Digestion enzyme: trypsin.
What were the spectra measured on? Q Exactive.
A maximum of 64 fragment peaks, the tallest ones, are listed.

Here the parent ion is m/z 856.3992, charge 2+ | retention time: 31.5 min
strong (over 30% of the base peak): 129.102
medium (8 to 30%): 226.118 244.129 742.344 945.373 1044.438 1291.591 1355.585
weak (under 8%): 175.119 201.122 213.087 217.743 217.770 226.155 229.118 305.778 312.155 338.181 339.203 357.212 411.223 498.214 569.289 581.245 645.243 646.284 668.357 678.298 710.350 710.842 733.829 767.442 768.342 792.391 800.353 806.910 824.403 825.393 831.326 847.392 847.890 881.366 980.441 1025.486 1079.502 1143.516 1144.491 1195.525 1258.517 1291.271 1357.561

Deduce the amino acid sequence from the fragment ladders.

The precursor ion at m/z 856.3992 carries charge 2+, so its neutral mass is 1710.784 Da.

From a start of water plus a proton (19.018), the y ions read from the C-terminal end:
y1 175.119: +156.101 = R
y2 338.181: +163.062 = Y
y3 498.214: +160.033 = C(+57.02)
y4 645.243: +147.029 = M(+15.99)
y5 831.326: +186.083 = W
y6 945.373: +114.047 = N
y7 1044.438: +99.065 = V
y8 1143.516: +99.078 = V
y10 1355.585: +212.069 = possibly D + P
Intact peptide (MH+) less the final y ion: 356.21 = a gap that this step does not resolve

b-ion series, N-terminus onward, starting at 1.007 (a proton):
b2 229.118: +228.111 = possibly D + L/I, or E + V, or M + P
b3 357.212: +128.094 = K
b5 569.289: +212.077 = possibly D + P
b6 668.357: +99.068 = V
b7 767.442: +99.085 = V

So far the sequence reads <228.111>K<212.077>VVNWM[+15.9949]C[+57.0215]YR, with masses in place of the unread parts.

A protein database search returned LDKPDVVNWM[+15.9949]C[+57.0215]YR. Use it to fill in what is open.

The gap of 228.111 is LD, calculated 228.111.
The gap of 212.077 is PD, calculated 212.080.
Whole peptide: calculated 1710.786 Da, measured 1710.784.

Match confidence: 0.99
Annotated peaks: y1 at 175.119, a2 at 201.122, b2 at 229.118, int PDV at 312.155, y2 at 338.181, b3-H2O at 339.203, b3 at 357.212, int PDVV at 411.223, y3 at 498.214, b5 at 569.289, y4 at 645.243, b6 at 668.357, y10++ at 678.298, y11-NH3++ at 733.829, y11++ at 742.344, b7 at 767.442, prec-CH4SO++ at 824.403, y5 at 831.326, prec-H2O++ at 847.392, prec-NH3++ at 847.890, y6-CH4SO at 881.366, y6 at 945.373, y7-CH4SO at 980.441, y7 at 1044.438, y8-CH4SO at 1079.502, y8 at 1143.516, y9 at 1258.517, y10-CH4SO at 1291.591, y10 at 1355.585